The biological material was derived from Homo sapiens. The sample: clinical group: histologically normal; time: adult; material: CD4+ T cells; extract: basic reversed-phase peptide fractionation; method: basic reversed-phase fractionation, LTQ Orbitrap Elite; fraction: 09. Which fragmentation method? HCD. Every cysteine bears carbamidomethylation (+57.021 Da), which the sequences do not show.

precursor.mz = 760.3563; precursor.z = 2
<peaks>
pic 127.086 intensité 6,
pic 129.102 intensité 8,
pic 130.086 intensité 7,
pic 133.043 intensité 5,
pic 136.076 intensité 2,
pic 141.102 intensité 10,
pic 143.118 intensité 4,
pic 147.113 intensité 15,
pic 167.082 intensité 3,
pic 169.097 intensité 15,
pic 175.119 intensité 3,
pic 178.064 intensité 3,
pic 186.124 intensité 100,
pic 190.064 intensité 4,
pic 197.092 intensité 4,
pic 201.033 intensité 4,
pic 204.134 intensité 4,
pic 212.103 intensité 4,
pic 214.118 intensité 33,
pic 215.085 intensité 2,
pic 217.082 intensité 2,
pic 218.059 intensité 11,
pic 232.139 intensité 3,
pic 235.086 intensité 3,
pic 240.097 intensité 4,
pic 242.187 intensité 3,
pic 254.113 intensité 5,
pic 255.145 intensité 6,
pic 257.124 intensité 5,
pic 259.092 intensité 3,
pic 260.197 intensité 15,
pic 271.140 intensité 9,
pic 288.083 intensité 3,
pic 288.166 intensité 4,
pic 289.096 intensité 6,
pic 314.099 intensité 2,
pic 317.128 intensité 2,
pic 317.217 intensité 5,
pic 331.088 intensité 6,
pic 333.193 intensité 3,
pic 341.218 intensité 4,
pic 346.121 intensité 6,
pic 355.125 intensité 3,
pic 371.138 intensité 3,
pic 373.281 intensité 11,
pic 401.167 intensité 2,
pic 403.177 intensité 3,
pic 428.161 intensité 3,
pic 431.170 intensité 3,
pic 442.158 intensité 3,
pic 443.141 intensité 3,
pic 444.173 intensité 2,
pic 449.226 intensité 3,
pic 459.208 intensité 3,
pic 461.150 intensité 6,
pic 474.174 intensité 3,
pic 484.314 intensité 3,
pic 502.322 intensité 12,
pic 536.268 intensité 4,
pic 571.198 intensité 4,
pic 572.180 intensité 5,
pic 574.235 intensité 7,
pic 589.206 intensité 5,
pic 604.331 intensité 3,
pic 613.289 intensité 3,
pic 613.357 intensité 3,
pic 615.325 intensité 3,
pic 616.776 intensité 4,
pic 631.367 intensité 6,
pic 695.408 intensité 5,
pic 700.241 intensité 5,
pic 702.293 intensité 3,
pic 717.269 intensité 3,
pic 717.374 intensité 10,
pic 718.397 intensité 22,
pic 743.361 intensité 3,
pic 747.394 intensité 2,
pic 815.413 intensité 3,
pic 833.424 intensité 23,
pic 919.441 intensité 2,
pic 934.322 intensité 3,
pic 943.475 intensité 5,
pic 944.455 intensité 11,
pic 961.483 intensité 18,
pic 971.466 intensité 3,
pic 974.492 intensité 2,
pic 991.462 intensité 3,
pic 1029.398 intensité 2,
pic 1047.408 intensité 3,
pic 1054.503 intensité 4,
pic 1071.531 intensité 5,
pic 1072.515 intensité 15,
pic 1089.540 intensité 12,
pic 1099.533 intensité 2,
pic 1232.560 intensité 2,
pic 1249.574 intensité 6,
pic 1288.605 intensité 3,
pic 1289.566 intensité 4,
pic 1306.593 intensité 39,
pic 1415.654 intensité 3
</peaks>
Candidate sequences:
1) NVGCQQDSEELLK | 99%
Mods: only the fixed ones
Backbone bonds with an ion: 11 of 12
Source protein: Ubiquitin-like modifier-activating enzyme 6 (UBA6, A0AVT1)
Protein's organism: Homo sapiens
Neutral mass: 1518.698 Da
Stretches of unproven order: N1-V2
Peak labels: 129.10 = y1-H2O | 130.09 = y1-NH3 | 133.04 = immonium C(cam) | 147.11 = y1 | 186.12 = a2 | 190.06 = internal-GC-CO | 197.09 = b2-NH3 | 214.12 = b2 | 217.08 = internal-SE | 218.06 = internal-GC | 242.19 = y2-H2O | 254.11 = b3-NH3 | 257.12 = internal-QQ | 259.09 = internal-EE | 260.20 = y2 | 271.14 = b3 | 289.10 = internal-CQ | 317.13 = internal-VGC | 373.28 = y3 | 403.18 = a4 | 431.17 = b4 | 459.21 = internal-SEEL | 461.15 = internal-DSEE | 474.17 = internal-GCQQ | 484.31 = y4-H2O | 502.32 = y4 | 536.27 = y9-H2O²⁺ | 613.36 = y5-H2O | 616.78 = y10-NH3²⁺ | 631.37 = y5 | 718.40 = y6 | 815.41 = y7-H2O | 833.42 = y7 | 943.48 = y8-H2O | 944.46 = y8-NH3 | 961.48 = y8 | 1071.53 = y9-H2O | 1072.52 = y9-NH3 | 1089.54 = y9 | 1249.57 = y10 | 1289.57 = y11-NH3 | 1306.59 = y11